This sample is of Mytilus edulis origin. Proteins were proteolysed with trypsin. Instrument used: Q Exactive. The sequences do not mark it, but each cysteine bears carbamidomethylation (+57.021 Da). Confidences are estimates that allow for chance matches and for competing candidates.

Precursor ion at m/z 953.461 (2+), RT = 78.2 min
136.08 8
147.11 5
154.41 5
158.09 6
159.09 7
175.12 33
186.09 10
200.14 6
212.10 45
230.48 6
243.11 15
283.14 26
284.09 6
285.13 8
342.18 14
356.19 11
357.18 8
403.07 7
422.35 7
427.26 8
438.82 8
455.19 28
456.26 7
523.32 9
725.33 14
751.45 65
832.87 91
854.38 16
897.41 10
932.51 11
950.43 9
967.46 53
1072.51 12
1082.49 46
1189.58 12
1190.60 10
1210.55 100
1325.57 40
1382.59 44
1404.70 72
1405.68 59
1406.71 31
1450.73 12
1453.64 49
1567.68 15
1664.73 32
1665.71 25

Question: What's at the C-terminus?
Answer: Arginine, R.

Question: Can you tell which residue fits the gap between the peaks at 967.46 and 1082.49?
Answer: The gap equals 115.03 and corresponds to aspartate (D), which has a residue mass of 115.03.

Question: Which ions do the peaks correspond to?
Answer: 175.12 -> y1 +R; 725.33 -> y5; 854.38 -> y6 +E; 967.46 -> y7 +L; 1082.49 -> y8 +D; 1210.55 -> y10 +GA; 1325.57 -> y11 +N(+0.98); 1382.59 -> y12 +G; 1453.64 -> y13 +A; 1567.68 -> y14 +N; 1664.73 -> y15 +P; 832.87 -> y15 2+; 158.09 -> y1-NH3; 950.43 -> y7-NH3; 186.09 -> internal NA; 212.10 -> internal PN; 243.11 -> internal NAG; 283.14 -> internal PNA; 455.19 -> internal PNAGN(+0.98); 136.08 -> Imm-Y; 159.09 -> Imm-W

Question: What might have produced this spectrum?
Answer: LKPNAGN(+0.98)GADLENYSWR
Estimated confidence: 99%

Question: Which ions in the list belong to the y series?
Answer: y1, y5, y6, y7, y8, y10, y11, y12, y13, y14 and y15.

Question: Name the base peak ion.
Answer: mz=1210.55; ion=y10; description=the last 10 residues (GADLENYSWR), charge 1+

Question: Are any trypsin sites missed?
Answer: No, none.

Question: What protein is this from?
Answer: Nuclear migration protein nudC (MEDL_232, A0A8S3PMK0), residues 161 to 177.